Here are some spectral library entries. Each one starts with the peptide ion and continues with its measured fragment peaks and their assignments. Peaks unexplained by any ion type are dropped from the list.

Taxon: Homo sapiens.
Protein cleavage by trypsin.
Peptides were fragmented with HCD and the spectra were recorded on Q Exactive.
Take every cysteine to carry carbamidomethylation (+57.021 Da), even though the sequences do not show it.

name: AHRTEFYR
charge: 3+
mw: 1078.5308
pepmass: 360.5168
peaks:
  - [84.045, 3, "imm(E-H2O)"]
  - [102.056, 3, "imm(E)"]
  - [110.071, 12, "imm(H)"]
  - [112.087, 4, "imm(R-NH3)"]
  - [120.081, 9, "imm(F)"]
  - [136.076, 6, "imm(Y)"]
  - [158.092, 2, "y1-NH3"]
  - [175.119, 9, "y1"]
  - [181.109, 7, "a2"]
  - [183.104, 4, "b3++"]
  - [209.103, 9, "b2"]
  - [294.166, 1, "int. HR"]
  - [298.151, 5, "b5++"]
  - [321.154, 2, "y2-NH3"]
  - [336.838, 100, "y7+++"]
  - [338.182, 9, "y2"]
  - [354.515, 5, "precursor-H2O+++"]
  - [427.220, 3, "y6-H2O++"]
  - [427.711, 4, "y6-NH3++"]
  - [436.224, 47, "y6++"]
  - [485.250, 14, "y3"]
  - [495.749, 2, "y7-H2O++"]
  - [496.242, 6, "y7-NH3++"]
  - [504.754, 60, "y7++"]
  - [595.294, 1, "b5"]
  - [596.283, 2, "y4-H2O"]
  - [614.294, 4, "y4"]
  - [715.341, 7, "y5"]
Reliability: 99%

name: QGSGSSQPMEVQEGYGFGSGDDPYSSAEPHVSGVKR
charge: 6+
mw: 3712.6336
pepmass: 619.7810
peaks:
  - [258.108, 8, "int. QE"]
  - [261.122, 8, "int. PY"]
  - [288.082, 8, "int. GDD"]
  - [315.129, 10, "int. QEG"]
  - [358.142, 21, "int. PME"]
  - [375.114, 8, "int. SGDD"]
  - [391.734, 6, "y7++"]
  - [399.161, 8, "b5-H2O"]
  - [400.145, 8, "b5-NH3"]
  - [417.173, 10, "b5"]
  - [440.261, 54, "y8++"]
  - [457.211, 12, "int. PMEV"]
  - [486.194, 16, "b6-H2O"]
  - [504.207, 10, "b6"]
  - [505.265, 28, "y14+++"]
  - [540.302, 11, "y10++"]
  - [546.335, 25, "y5"]
  - [583.817, 30, "y11++"]
  - [585.266, 13, "int. PMEVQ"]
  - [614.252, 26, "b7-H2O"]
  - [627.332, 100, "y12++"]
  - [632.262, 37, "b7"]
  - [635.265, 8, "int. PYSSAE"]
  - [645.403, 15, "y6"]
  - [648.972, 8, "y19+++"]
  - [708.862, 28, "y13++"]
  - [714.309, 12, "int. PMEVQE"]
  - [748.385, 8, "y14-H2O++"]
  - [757.389, 69, "y14++"]
  - [814.902, 13, "y15++"]
  - [879.514, 49, "y8"]
  - [900.928, 15, "y17++"]
  - [944.443, 7, "y18++"]
  - [972.373, 6, "b10-NH3"]
  - [972.955, 19, "y19++"]
  - [989.399, 13, "b10"]
  - [1088.471, 8, "b11"]
Reliability: 99%